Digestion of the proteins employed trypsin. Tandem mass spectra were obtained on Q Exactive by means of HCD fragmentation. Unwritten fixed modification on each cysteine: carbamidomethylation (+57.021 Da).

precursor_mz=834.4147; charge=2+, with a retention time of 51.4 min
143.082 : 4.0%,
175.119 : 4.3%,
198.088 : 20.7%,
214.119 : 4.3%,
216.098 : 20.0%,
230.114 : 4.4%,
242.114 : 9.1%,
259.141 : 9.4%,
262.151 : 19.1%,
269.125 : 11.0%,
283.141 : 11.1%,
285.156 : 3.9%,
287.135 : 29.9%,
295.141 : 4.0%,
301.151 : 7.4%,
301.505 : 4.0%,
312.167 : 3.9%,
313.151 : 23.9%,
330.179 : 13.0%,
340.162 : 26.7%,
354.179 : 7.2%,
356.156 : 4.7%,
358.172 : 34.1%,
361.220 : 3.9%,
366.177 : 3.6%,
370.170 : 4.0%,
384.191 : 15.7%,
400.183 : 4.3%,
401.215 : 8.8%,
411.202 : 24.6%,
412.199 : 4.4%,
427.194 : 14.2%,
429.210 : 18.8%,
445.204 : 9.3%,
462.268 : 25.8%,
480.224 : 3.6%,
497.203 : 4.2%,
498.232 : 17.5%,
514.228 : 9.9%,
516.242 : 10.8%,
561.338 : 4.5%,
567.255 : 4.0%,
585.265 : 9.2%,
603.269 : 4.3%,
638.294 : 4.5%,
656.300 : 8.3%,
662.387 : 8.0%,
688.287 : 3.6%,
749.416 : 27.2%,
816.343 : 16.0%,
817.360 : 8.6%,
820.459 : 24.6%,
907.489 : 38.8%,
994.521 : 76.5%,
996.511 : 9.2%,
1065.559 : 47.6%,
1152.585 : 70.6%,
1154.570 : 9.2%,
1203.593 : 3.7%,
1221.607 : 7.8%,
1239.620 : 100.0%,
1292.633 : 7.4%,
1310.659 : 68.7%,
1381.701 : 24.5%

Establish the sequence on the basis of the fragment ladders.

Given a precursor m/z of 834.4147 and a charge of 2+, the neutral mass equals 1666.815 Da.

y ions, from the C-terminus, starting at water plus a proton (19.018):
y1 175.119: +156.101 = R
y2 262.151: +87.032 = S
y3 361.220: +99.069 = V
y4 462.268: +101.048 = T
y5 561.338: +99.070 = V
y6 662.387: +101.049 = T
y7 749.416: +87.029 = S
y8 820.459: +71.043 = A
y9 907.489: +87.030 = S
y10 994.521: +87.032 = S
y11 1065.559: +71.038 = A
y12 1152.585: +87.026 = S
y13 1239.620: +87.035 = S
y14 1310.659: +71.039 = A
y15 1381.701: +71.042 = A
Subtracting the last y ion from MH+: 286.12 = a gap (residues unknown)

From a start of one proton (1.007), the b ions read from the N-terminal end:
b 216.098: +215.091 = a mass that would fit N + T, or Q + S
b 287.135: +71.037 = A
b 358.172: +71.037 = A
b 429.210: +71.038 = A
b 516.242: +87.032 = S
b 603.269: +87.027 = S

These steps get as far as [gap 215.091]AAASSASSASTVTVSR, leaving the gaps open.

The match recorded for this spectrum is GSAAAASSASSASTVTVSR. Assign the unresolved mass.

215.091 Da is GSA, whose residues add up to 215.091.
Whole peptide: calculated 1666.812 Da, measured 1666.815.

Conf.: 0.99
Fragment assignments: 1239.620 is y13, 994.521 is y10, 1152.585 is y12, 1310.659 is y14, 1065.559 is y11, 907.489 is y9, 358.172 is b5, 287.135 is b4, 749.416 is y7, 340.162 is b5-H2O, 462.268 is y4, 411.202 is b6-H2O, 820.459 is y8, 1381.701 is y15, 198.088 is b3-H2O, 216.098 is b3, 262.151 is y2, 429.210 is b6, 498.232 is b7-H2O, 330.179 is a5, 269.125 is b4-H2O, 516.242 is b7, 259.141 is a4, 585.265 is b8-H2O, 401.215 is a6, 656.300 is b9-H2O, 662.387 is y6, 1221.607 is y13-H2O, 1292.633 is y14-H2O, 301.151 is SAAA internal, 561.338 is y5, 230.114 is SAA internal, 603.269 is b8, 214.119 is AAA internal, 175.119 is y1, 143.082 is AA internal, 361.220 is y3, 285.156 is AAAA internal